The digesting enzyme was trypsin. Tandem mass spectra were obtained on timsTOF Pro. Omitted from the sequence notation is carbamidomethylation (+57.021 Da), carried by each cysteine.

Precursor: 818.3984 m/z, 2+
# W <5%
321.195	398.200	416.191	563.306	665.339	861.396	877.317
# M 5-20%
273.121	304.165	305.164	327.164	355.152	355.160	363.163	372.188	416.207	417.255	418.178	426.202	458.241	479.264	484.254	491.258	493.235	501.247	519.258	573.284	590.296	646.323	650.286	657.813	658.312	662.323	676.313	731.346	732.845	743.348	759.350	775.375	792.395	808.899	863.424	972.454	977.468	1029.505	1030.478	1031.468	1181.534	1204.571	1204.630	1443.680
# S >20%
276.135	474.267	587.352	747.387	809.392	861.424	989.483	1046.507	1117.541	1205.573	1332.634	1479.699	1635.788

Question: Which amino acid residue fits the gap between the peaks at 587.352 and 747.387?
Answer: The gap equals 160.035 and corresponds to cysteine (C) with carbamidomethylation, which has a residue mass of 160.031.

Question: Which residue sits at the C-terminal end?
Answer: Arginine (R).

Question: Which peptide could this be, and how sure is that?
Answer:
* GVFQSAGQNCIGIER (99%)

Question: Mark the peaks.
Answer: 276.135: int(FQ); 304.165: b3; 363.163: int(FQS); 474.267: y4; 491.258: a5; 501.247: b5-18; 519.258: b5; 587.352: y5; 590.296: b6; 657.813: y12-18^2; 658.312: y12-17^2; 731.346: y13-18^2; 747.387: y6; 775.375: b8; 809.392: precursor-18^2; 861.424: y7; 972.454: y8-17; 989.483: y8; 1046.507: y9; 1117.541: y10; 1204.571: y11; 1205.573: y11 13C; 1332.634: b13; 1443.680: b14-18; 1479.699: y13; 1635.788: precursor

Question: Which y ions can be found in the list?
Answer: y4, y5, y6, y7, y8, y9, y10, y11 and y13.